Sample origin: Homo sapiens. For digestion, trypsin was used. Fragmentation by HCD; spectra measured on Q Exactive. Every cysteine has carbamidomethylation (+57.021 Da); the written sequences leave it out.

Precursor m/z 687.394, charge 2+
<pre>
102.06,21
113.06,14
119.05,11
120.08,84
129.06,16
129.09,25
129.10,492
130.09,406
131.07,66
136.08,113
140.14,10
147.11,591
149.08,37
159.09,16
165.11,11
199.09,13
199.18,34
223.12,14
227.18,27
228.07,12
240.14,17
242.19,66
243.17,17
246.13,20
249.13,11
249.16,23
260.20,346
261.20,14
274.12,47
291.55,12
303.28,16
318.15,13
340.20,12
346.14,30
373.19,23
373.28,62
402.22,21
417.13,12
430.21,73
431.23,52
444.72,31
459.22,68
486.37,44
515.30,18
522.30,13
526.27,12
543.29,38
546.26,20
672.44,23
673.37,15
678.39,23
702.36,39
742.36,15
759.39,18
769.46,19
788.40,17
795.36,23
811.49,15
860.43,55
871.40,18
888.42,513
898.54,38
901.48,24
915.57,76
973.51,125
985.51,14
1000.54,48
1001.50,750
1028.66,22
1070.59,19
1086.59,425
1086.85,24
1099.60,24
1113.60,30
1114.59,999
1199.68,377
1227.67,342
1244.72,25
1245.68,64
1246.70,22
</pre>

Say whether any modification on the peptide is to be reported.
Yes, report cyclisation to pyroglutamate on the N-terminus.

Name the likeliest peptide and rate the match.
(-17.03)-QAYISRGELLLK
How sure: 99%
Not ruled out: n/a

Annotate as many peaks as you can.
b(10) = 1114.59, b(9) = 1001.50, y(1) = 147.11, b(8) = 888.42, y(1)-H2O = 129.10, a(10) = 1086.59, y(1)-NH3 = 130.09, a(11) = 1199.68, y(2) = 260.20, b(11) = 1227.67, a(9) = 973.51, imm. Y = 136.08, y(8) = 915.57, internal SRGE = 430.21, b(4) = 459.22, y(2)-H2O = 242.19, y(3) = 373.28, a(8) = 860.43, y(4) = 486.37, b(6) = 702.36, y(8)-NH3 = 898.54, internal LL-CO = 199.18, b(8)++ = 444.72, b(3) = 346.14, internal LL = 227.18, y(11)-H2O = 1244.72, y(6) = 672.44, p-H2O++ = 678.39, y(9) = 1028.66, imm. E = 102.06, b(5) = 546.26, b(7) = 759.39, b(8)-NH3 = 871.40, y(2)-NH3 = 243.17, b(7)-NH3 = 742.36, y(7)-NH3 = 811.49, a(3) = 318.15

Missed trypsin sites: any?
Missed after R6; count 1.

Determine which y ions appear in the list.
y1, y2, y3, y4, y6, y8 and y9.